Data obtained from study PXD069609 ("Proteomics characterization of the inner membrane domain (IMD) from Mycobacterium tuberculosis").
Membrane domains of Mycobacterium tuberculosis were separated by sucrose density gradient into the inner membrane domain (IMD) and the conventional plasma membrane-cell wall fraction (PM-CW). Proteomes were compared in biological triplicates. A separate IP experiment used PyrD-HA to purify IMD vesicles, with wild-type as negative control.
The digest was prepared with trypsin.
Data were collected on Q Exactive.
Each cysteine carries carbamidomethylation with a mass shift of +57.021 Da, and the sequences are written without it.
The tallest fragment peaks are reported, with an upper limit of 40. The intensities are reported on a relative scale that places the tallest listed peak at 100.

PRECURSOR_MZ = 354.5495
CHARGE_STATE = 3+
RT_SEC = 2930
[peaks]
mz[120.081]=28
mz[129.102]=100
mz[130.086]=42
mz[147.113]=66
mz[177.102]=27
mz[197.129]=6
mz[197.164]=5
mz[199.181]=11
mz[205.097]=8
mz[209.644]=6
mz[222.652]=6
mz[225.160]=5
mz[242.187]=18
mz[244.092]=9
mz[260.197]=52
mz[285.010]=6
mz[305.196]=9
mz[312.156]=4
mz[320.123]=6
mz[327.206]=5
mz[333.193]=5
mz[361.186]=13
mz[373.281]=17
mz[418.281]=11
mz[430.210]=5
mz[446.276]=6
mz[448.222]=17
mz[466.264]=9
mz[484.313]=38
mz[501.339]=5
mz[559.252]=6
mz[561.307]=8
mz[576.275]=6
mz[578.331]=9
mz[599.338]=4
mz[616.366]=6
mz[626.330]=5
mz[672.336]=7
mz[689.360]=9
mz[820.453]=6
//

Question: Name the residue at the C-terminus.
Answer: Lysine [K].

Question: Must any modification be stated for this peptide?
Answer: No, there is none to report.

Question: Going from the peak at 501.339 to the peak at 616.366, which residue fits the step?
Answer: They sit 115.027 apart, and that matches aspartate (D) (residue mass 115.027).

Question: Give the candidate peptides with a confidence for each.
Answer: LKGFDQILK 99%

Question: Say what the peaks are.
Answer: 129.102 (y1-H2O), 147.113 (y1), 260.197 (y2), 130.086 (y1-NH3), 484.313 (y4-NH3), 120.081 (Imm-F), 177.102 (GF-CO internal), 242.187 (b2), 448.222 (KGFD internal), 373.281 (y3), 418.281 (a4), 689.360 (b6), 466.264 (y8-NH3 2+), 244.092 (DQ internal), 205.097 (GF internal), 561.307 (b5), 672.336 (b6-NH3), 320.123 (GFD internal), 820.453 (y7), 446.276 (b4), 616.366 (y5), 225.160 (b2-NH3), 333.193 (KGF internal), 501.339 (y4), 599.338 (y5-NH3)

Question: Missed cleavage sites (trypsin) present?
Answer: The count is 1, after K2.

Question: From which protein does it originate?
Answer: Peptidase M48, Ste24p (ERS007720_00515, A0A655I6N8), residues 35 to 43 (shared; other genes: 2).